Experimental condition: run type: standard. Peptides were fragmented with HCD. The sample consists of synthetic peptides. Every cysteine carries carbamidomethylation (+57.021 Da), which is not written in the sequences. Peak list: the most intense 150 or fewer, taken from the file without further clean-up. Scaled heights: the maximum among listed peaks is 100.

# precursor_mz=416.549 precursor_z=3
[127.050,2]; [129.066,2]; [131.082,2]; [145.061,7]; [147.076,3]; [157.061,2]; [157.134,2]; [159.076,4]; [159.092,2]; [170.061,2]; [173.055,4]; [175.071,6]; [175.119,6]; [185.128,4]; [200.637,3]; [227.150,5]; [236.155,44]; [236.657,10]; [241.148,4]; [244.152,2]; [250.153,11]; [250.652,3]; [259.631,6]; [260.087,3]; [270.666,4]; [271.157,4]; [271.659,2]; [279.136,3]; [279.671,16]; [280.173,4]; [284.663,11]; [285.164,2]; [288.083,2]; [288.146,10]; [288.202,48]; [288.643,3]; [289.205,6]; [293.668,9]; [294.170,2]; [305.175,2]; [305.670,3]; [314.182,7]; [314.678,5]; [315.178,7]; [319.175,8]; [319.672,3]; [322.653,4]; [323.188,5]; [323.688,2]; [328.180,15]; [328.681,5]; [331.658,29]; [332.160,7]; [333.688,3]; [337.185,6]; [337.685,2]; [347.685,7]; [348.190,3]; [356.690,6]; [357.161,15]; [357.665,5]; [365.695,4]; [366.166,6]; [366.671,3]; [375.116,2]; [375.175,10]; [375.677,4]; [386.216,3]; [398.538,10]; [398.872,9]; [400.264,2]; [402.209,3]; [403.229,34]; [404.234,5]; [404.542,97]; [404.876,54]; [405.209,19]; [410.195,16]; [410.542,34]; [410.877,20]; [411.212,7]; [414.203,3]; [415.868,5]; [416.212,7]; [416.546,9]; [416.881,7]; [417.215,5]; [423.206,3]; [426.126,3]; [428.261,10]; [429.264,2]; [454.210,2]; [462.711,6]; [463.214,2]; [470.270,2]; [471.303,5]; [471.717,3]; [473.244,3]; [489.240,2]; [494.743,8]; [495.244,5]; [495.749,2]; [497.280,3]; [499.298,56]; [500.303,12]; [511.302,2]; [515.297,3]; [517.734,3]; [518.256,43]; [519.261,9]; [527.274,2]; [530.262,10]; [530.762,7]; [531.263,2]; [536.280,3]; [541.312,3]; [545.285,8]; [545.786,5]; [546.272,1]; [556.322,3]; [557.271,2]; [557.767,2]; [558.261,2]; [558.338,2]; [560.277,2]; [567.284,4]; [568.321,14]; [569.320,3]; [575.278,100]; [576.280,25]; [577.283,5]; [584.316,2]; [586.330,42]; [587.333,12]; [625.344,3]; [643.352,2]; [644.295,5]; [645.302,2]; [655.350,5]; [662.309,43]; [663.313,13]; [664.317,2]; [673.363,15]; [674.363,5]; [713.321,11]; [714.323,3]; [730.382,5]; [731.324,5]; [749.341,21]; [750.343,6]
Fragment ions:
175.12,y1 +R
288.20,y2 +L
403.23,y3 +D
518.26,y4 +D
259.63,y4++
575.28,y5 +G
288.15,y5++
662.31,y6 +S
331.66,y6++
749.34,y7 +S
375.18,y7++
545.29,y10++ +RLA
159.08,b2 +GT
315.18,b3 +R
428.26,b4 +L
499.30,b5 +A
250.15,b5++
586.33,b6 +S
293.67,b6++
673.36,b7 +S
337.19,b7++
730.38,b8 +G
365.70,b8++
423.21,b9++ +D
557.27,y5-H2O
279.14,y5-H2O++
644.30,y6-H2O
322.65,y6-H2O++
731.32,y7-H2O
366.17,y7-H2O++
536.28,y10-H2O++
241.15,b5-H2O++
568.32,b6-H2O
284.66,b6-H2O++
655.35,b7-H2O
328.18,b7-H2O++
356.69,b8-H2O++
414.20,b9-H2O++
471.72,b10-H2O++
131.08,a2
400.26,a4
471.30,a5
558.34,a6
410.54,p-H2O+++
416.55,p+++
127.05,int SG-H2O
145.06,int SG
147.08,int SS-CO
157.06,int SS-H2O
157.13,int LA-CO
173.06,int GD
175.07,int SS
185.13,int LA
260.09,int SGD
288.08,int GDD
375.12,int SGDD
250.65,b5++ iso1
285.16,b6-H2O++ iso1
289.21,y2 iso1
294.17,b6++ iso1
328.68,b7-H2O++ iso1
332.16,y6++ iso1
337.69,b7++ iso1
366.67,y7-H2O++ iso1
375.68,y7++ iso1
404.23,y3 iso1
410.88,p-H2O+++ iso1
411.21,p-H2O+++ iso2
416.88,p+++ iso1
417.22,p+++ iso2
429.26,b4 iso1
500.30,b5 iso1
519.26,y4 iso1
545.79,y10++ iso1
569.32,b6-H2O iso1
576.28,y5 iso1
577.28,y5 iso2
587.33,b6 iso1
645.30,y6-H2O iso1
663.31,y6 iso1
664.32,y6 iso2
674.36,b7 iso1
750.34,y7 iso1
Candidate: GTRLASSGDDLR
Match confidence: 99%
Modifications: none
Monoisotopic mass: 1246.6266 Da
Neutral mass: 1246.625 Da